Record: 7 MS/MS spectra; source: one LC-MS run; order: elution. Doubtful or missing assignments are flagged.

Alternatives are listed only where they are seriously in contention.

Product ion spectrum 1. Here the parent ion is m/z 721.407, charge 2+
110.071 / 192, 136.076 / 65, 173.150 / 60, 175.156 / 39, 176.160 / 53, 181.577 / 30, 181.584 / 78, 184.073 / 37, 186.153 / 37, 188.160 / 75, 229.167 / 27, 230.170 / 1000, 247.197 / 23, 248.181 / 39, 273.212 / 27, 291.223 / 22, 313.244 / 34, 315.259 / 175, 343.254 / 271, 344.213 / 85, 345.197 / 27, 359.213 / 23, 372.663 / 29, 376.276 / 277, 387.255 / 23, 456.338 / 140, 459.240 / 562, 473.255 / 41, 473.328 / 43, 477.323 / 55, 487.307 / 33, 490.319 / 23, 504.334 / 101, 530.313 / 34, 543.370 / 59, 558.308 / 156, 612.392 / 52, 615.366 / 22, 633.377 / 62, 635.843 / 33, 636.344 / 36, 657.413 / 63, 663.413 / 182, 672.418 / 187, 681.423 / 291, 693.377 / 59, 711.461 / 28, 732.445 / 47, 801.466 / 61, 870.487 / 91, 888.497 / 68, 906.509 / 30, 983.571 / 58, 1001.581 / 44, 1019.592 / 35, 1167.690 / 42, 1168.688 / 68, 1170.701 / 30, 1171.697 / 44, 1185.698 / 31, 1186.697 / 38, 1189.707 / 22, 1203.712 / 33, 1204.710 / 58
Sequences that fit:
  [TMT6plex]-IISS[Phospho]VEQK[TMT6plex] (0.99)
Monoisotopic mass: 1440.7995 Da; Cleavages seen: 7 of 7; Stretches of unproven order: none
Annotation:
ion	m/z
y1	376.276
y2	504.334
y3	633.377
y4	732.445
b1	343.254
b2	456.338
b3	543.370
y2-NH3	487.307
y3-H2O	615.366
y5-H3PO4	801.466
y6-H3PO4	888.497
y7-H3PO4	1001.581
b4-H3PO4	612.392
b5-H3PO4	711.461
a1	315.259
precursor-H3PO4++	672.418
intact tag	230.170

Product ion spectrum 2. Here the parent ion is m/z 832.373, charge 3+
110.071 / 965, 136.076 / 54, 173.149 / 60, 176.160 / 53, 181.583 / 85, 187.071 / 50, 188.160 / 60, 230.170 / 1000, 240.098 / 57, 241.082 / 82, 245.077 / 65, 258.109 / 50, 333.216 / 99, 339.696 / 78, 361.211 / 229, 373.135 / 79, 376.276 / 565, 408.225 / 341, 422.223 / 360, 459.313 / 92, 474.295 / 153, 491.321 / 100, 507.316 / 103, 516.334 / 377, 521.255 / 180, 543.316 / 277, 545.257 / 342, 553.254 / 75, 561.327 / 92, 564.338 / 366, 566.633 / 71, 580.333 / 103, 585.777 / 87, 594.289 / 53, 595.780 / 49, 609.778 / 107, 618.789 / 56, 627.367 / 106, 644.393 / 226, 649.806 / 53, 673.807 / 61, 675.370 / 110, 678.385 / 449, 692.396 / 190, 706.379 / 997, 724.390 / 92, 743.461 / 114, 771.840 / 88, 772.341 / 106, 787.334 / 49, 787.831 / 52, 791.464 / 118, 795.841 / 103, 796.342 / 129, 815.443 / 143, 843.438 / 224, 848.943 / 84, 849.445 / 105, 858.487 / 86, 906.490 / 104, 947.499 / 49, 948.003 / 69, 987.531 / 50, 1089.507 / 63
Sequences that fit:
  [TMT6plex]-MLS[Phospho]YHM[Oxidation]DEQEDVQGMK[TMT6plex] (0.99)
Monoisotopic mass: 2494.0985 Da; Cleavages seen: 8 of 15; Stretches of unproven order: S3-E10
Annotation:
ion	m/z
y1	376.276
y2	507.316
y3	564.338
y4	692.396
y5	791.464
y6	906.490
b1	361.211
b2	474.295
y4-NH3	675.370
b3-H3PO4	543.316
b4-H3PO4	706.379
b5-H3PO4	843.438
b5-H3PO4++	422.223
b7-H3PO4++	553.254
a1	333.216
internal EQ-H2O	240.098
internal DE	245.077
internal EQ	258.109
internal DEQ	373.135
imm H	110.071
imm Y	136.076
intact tag	230.170

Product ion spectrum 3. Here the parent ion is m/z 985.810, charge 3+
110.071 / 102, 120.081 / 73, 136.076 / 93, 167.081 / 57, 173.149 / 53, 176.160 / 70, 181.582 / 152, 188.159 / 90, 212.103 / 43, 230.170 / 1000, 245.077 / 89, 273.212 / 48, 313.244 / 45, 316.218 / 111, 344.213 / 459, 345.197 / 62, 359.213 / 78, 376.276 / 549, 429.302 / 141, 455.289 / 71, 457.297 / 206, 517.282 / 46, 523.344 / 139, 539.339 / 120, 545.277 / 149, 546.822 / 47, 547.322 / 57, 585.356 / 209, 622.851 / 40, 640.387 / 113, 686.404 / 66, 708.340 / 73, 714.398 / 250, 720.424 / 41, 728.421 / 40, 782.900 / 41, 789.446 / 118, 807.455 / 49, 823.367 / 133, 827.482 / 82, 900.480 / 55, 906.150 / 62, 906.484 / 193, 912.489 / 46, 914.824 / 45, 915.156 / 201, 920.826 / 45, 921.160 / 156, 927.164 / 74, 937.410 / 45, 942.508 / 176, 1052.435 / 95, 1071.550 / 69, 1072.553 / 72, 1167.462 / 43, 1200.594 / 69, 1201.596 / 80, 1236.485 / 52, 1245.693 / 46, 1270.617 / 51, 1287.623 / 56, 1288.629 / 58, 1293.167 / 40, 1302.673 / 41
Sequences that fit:
  [TMT6plex]-NIQEIDEESPLTS[Phospho]NS[Phospho]LRTYK[TMT6plex] (0.60)
  [TMT6plex]-NIQEIDEESPLT[Phospho]SNS[Phospho]LRTYK[TMT6plex] (0.25)
Annotation for the first candidate:
ion	m/z
y1	376.276
y2	539.339
y3	640.387
y5++	455.289
b1	344.213
b2	457.297
b3	585.356
b4	714.398
b5	827.482
b6	942.508
b7	1071.550
b8	1200.594
b9	1287.623
y7-H3PO4++	546.822
a1	316.218
a2	429.302
a4	686.404
imm Y	136.076
intact tag	230.170
y7-H3PO4++ M+1	547.322
b7 M+1	1072.553
b8 M+1	1201.596
b9 M+1	1288.629

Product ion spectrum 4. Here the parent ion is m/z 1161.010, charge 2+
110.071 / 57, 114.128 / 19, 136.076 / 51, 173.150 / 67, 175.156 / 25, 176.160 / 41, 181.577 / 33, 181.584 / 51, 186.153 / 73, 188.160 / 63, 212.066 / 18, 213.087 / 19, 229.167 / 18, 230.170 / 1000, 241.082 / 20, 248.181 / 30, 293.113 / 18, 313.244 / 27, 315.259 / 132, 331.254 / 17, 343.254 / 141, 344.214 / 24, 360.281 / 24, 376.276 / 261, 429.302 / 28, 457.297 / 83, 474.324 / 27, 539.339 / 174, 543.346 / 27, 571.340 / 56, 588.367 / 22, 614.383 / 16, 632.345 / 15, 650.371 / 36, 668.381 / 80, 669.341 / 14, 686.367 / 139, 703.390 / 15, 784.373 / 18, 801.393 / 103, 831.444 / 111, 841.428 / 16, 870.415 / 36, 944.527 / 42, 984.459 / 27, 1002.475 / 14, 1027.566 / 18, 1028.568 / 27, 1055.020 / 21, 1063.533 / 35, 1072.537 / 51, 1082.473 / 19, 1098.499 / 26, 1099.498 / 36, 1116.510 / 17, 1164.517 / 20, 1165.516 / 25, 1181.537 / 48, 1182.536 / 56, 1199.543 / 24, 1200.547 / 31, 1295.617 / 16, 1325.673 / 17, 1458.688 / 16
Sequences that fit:
  [TMT6plex]-LNNDDS[Phospho]NNT[Phospho]IYEYK[TMT6plex] (0.99)
Monoisotopic mass: 2320.0067 Da; Cleavages seen: 10 of 13; Stretches of unproven order: S6-T9
Annotation:
ion	m/z
y1	376.276
y2	539.339
y3	668.381
y4	831.444
y5	944.527
b1	343.254
b2	457.297
b3	571.340
b4	686.367
b5	801.393
y3-H2O	650.371
y6-H3PO4	1027.566
b4-NH3	669.341
b5-NH3	784.373
b6-H3PO4	870.415
b7-H3PO4	984.459
b8-H3PO4	1098.499
a1	315.259
a2	429.302
a3	543.346
internal YE	293.113
imm Y	136.076
intact tag	230.170
b8-H3PO4 M+1	1099.498

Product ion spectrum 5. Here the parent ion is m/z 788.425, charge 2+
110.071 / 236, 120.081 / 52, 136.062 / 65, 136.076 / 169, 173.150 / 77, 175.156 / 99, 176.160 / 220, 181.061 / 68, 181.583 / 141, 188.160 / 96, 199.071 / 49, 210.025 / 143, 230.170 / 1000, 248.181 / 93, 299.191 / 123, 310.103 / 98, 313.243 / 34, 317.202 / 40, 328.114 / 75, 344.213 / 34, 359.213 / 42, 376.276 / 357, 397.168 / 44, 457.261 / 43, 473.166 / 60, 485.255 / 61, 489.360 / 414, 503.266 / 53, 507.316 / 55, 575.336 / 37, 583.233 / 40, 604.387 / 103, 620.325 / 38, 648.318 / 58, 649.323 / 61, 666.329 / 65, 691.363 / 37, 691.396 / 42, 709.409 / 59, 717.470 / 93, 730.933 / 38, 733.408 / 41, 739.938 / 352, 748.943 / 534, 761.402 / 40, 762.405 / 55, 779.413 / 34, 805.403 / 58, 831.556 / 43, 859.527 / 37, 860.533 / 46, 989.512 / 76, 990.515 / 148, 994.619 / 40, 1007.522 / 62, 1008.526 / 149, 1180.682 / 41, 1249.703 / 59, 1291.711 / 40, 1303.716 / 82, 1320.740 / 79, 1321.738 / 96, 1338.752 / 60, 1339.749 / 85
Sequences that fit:
  [TMT6plex]-S[Phospho]GEYILDIK[TMT6plex] (0.99)
Monoisotopic mass: 1574.8363 Da; Cleavages seen: 6 of 8; Stretches of unproven order: G2-E3, Y4-I5
Annotation:
ion	m/z
y1	376.276
y2	489.360
y3	604.387
y4	717.470
b1	397.168
b3	583.233
b3-H3PO4	485.255
b4-H3PO4	648.318
b5-H3PO4	761.402
b7-H3PO4	989.512
precursor-H2O++	779.413
imm Y	136.076
intact tag	230.170

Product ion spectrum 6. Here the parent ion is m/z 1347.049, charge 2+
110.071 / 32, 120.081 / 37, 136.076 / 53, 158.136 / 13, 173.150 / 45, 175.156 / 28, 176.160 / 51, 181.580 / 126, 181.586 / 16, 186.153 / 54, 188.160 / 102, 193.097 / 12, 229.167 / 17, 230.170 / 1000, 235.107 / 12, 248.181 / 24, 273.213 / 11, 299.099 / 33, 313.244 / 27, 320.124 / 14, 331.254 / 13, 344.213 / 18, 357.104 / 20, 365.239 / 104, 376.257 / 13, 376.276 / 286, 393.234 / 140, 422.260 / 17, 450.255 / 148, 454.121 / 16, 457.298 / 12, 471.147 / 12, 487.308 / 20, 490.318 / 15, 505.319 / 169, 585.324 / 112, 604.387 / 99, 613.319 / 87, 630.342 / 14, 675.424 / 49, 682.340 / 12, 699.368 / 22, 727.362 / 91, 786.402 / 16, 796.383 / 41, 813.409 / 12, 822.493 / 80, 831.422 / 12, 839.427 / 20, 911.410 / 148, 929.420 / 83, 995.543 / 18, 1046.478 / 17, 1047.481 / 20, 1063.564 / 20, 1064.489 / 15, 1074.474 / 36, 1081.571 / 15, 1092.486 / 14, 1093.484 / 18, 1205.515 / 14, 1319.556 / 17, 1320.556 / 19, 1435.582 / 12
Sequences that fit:
  [TMT6plex]-YGYNS[Phospho]DYMNDS[Phospho]GDFAVEK[TMT6plex] (0.99)
Monoisotopic mass: 2692.0847 Da; Cleavages seen: 9 of 17; Stretches of unproven order: S5-D13
Annotation:
ion	m/z
y1	376.276
y2	505.319
y3	604.387
y4	675.424
y5	822.493
b1	393.234
b2	450.255
b3	613.319
b4	727.362
y2-H2O	487.308
y8-H3PO4	1063.564
b5-H3PO4	796.383
b6-H3PO4	911.410
b7-H3PO4	1074.474
b8-H3PO4	1205.515
b9-H3PO4	1319.556
a1	365.239
a2	422.260
a3	585.324
a4	699.368
internal GDF	320.124
imm F	120.081
imm Y	136.076
intact tag	230.170
b9-H3PO4 M+1	1320.556

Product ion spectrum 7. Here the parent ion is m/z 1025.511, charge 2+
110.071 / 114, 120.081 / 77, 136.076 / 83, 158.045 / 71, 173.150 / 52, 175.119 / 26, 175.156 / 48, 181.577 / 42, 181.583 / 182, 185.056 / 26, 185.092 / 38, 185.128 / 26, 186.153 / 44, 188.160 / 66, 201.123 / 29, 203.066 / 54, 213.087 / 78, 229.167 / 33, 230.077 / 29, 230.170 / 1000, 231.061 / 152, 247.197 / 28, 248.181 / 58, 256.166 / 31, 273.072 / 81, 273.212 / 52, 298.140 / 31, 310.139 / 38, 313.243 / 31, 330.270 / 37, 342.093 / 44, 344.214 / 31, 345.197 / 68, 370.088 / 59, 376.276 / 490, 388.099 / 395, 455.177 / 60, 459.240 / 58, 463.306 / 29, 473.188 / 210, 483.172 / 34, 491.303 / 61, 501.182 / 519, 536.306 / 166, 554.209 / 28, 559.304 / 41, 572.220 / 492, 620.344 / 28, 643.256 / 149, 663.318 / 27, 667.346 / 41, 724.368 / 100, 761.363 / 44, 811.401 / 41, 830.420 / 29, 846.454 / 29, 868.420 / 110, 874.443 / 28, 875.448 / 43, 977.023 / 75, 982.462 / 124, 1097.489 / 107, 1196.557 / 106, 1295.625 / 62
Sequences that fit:
  [TMT6plex]-DNQSSLYS[Phospho]ILEDK[TMT6plex] (0.65)
  [TMT6plex]-DNQSSLY[Phospho]SILEDK[TMT6plex] (0.25)
Annotation for the first candidate:
ion	m/z
y1	376.276
y2	491.303
y3	620.344
b1	345.197
b2	459.240
b5	761.363
b6	874.443
a3	559.304
a6	846.454
imm Y	136.076
intact tag	230.170

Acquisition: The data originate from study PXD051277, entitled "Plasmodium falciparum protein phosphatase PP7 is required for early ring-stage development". Derived from Plasmodium falciparum 3D7. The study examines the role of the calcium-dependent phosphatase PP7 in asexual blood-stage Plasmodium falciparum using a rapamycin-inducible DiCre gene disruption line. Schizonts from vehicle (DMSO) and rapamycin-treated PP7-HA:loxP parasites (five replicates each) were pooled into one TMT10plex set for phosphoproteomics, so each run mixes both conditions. Sample conditions: strain: 3D7 DiCre PP7-HA:loxP; material: schizonts (saponin-lysed parasite pellet); medium: RPMI 1640 with Albumax II in human erythrocytes; extract: SMOAC phosphopeptide enrichment, basic reversed-phase fractionation; tmt channels: vehicle (DMSO) vs rapamycin-induced PP7 disruption, 5 each; fraction: fraction 4. The proteins had been digested by trypsin. MS2 spectra: HCD, acquired on Orbitrap Eclipse.